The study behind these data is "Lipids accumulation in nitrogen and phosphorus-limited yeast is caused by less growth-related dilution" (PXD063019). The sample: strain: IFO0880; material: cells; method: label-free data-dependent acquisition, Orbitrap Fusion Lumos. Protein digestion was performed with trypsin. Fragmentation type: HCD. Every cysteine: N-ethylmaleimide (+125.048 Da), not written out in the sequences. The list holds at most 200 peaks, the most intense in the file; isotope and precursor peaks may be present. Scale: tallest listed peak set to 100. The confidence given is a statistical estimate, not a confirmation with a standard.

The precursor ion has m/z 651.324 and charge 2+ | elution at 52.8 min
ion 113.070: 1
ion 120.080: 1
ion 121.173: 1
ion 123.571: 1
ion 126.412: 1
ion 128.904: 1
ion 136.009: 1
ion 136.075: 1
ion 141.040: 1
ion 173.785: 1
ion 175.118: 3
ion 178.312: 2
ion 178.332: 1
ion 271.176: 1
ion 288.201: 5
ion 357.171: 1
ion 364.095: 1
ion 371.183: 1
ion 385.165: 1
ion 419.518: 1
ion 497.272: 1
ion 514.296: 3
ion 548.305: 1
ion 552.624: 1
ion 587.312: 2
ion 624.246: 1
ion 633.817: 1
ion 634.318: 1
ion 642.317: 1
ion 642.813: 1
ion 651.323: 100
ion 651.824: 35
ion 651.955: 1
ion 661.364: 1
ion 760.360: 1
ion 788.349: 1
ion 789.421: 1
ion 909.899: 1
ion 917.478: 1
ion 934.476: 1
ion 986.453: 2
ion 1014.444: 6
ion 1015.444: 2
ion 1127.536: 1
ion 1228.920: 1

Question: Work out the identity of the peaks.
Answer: 120.080 is imm. F, 175.118 is y1, 271.176 is y2-NH3, 288.201 is y2, 357.171 is a2, 385.165 is b2, 497.272 is y4-NH3, 514.296 is y4, 624.246 is b4-NH3, 642.317 is precursor-H2O^2, 642.813 is precursor-NH3^2, 651.323 is precursor^2, 651.824 is precursor^2+i, 661.364 is y5, 788.349 is b5, 789.421 is y6, 917.478 is y7, 986.453 is a7, 1014.444 is b7, 1015.444 is b7+i, 1127.536 is b8

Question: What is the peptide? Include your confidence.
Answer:
  CRQQFPELR: confident

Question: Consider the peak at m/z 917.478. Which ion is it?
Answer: m/z 917.478 is assigned as y7, that is, the last 7 residues (QQFPELR), charge 1+.

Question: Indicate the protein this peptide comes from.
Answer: FAM50A/XAP5 C-terminal domain-containing protein (Rt10032_c07g3207, A0A511KFN7, Rhodotorula toruloides), residues 237 to 245; the same sequence is also encoded elsewhere (other genes: 3).

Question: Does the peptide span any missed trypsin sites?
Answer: After R2; 1 in total.

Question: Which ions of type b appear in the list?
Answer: b2, b5, b7 and b8.